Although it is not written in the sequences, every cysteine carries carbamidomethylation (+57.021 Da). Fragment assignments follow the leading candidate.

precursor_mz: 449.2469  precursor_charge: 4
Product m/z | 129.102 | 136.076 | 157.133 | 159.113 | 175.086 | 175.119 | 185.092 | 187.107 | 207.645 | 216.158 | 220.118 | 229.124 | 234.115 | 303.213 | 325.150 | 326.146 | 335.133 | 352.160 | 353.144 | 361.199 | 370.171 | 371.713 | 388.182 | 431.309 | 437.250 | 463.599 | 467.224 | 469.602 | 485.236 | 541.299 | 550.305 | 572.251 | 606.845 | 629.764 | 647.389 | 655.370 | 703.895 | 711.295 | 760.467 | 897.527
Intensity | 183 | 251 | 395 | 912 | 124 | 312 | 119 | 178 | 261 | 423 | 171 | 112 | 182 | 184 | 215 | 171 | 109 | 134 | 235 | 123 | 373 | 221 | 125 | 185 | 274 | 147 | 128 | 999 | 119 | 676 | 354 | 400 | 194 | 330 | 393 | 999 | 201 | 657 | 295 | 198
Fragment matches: 175.119: y1, 303.213: y2, 431.309: y3, 216.158: y3++, 647.389: y5, 760.467: y6, 897.527: y7, 550.305: y8++, 606.845: y9++, 655.370: y10++, 437.250: y10+++, 703.895: y11++, 469.602: y11+++, 388.182: b4, 485.236: b5, 207.645: y3-NH3++, 541.299: y8-H2O++, 370.171: b4-H2O, 467.224: b5-H2O
Best match: QGTTPPIW(ox)HLTDKKR
Posterior probability: 85%
Not ruled out: something unlisted, probability 15%
PTMs: oxidation on W8
Theoretical neutral mass: 1792.9584 Da
Matched intensity: 55%
Species: Homo sapiens
Measured neutral mass: 1792.958 Da

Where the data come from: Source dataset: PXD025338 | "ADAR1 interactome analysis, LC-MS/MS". This one is from Homo sapiens. Sample conditions: strain: HEK-293T; material: cells. The proteins were cleaved with trypsin. Precursors were fragmented using HCD; instrument: Q Exactive.